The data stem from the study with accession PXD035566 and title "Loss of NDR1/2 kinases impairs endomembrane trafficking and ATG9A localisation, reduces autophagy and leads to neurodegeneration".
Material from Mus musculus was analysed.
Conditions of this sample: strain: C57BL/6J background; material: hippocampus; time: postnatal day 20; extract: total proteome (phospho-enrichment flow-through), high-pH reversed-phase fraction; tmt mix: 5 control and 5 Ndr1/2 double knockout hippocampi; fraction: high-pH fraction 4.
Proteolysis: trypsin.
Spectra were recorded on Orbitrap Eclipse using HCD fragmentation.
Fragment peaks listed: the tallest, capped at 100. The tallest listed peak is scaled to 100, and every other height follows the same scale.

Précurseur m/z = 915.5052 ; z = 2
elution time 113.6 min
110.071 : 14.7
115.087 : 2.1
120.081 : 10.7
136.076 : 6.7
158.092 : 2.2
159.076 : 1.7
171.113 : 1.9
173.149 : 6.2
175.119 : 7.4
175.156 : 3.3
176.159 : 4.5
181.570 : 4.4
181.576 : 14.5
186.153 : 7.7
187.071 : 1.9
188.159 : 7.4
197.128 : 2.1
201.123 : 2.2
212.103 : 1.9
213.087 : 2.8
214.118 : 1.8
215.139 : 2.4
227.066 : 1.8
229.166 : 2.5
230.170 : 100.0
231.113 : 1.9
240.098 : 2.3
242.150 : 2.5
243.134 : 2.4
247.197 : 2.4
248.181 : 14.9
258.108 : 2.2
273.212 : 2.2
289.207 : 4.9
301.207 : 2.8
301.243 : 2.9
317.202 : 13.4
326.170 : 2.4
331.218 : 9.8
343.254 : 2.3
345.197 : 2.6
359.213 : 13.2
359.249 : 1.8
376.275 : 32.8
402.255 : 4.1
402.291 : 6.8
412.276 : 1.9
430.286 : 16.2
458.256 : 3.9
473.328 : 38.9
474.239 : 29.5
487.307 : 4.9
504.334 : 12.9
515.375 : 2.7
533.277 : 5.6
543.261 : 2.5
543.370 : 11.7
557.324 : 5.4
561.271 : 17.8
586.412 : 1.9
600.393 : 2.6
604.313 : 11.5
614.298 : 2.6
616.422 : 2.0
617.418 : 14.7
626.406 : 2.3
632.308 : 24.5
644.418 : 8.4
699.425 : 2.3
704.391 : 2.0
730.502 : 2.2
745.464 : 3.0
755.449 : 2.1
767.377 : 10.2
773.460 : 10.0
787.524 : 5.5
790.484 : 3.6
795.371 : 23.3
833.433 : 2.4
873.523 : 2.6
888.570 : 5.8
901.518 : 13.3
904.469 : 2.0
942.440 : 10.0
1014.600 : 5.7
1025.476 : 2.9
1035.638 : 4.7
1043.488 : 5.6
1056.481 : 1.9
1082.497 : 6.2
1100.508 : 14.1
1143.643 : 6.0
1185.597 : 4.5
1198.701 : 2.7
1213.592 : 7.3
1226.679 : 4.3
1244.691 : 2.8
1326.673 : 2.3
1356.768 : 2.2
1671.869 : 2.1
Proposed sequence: (tmt)-EDSAYFTGILQK(tmt), probability 0.99
Modifications: a TMT 6/10/11-plex tag on the N-terminus and a TMT 6/10/11-plex tag on K12 | Elemental formula: C78[13C]8H134N16[15N]2O25 | Mass error: -1.0 ppm | Cleavages seen: 11 of 11 | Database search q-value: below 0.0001
Peak labels:
immonium F: 120.081
immonium Y: 136.076
tag ion: 230.170
a1: 331.218
b1: 359.213
y1-17: 359.249
y1: 376.275
b2: 474.239
y2-17: 487.307
y2: 504.334
a3: 533.277
b3-18: 543.261
b3: 561.271
y3-17: 600.393
a4: 604.313
b4-18: 614.298
y3: 617.418
b4: 632.308
y4: 730.502
a5: 767.377
y5: 787.524
b5: 795.371
y6: 888.570
b6: 942.440
b7-18: 1025.476
y7: 1035.638
b7: 1043.488
b8-18: 1082.497
b8: 1100.508
a9: 1185.597
y8: 1198.701
b9: 1213.592
b10: 1326.673
y10: 1356.768
Likely also present: (tmt)-SILTEQLETIPK(tmt) (2+), giving b2 430.286, y2 473.328, b3 543.370, y3 586.412, b4 644.418, b5 773.460, b6 901.518, b7 1014.600, b8 1143.643, b9 1244.691